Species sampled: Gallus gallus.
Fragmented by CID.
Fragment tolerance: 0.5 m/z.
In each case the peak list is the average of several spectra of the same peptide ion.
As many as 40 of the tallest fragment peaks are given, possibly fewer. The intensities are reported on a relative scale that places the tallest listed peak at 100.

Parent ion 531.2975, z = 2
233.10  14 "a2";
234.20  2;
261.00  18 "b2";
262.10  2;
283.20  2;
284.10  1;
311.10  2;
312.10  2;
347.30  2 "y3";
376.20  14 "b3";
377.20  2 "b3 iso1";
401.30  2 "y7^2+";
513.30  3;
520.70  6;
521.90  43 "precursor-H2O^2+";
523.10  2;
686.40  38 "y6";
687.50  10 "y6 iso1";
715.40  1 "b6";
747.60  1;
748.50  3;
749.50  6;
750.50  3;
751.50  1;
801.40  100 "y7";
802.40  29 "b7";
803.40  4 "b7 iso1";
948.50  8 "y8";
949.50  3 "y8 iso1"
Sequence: IFDPELSLK
Probability correct: 99%
Modified residues: none
Molecular formula: C50H80N10O15
Calculated monoisotopic mass: 1060.5805 Da
Cleavages seen: 5 of 8
From protein: Ovostatin (P20740)
Protein positions: 421-429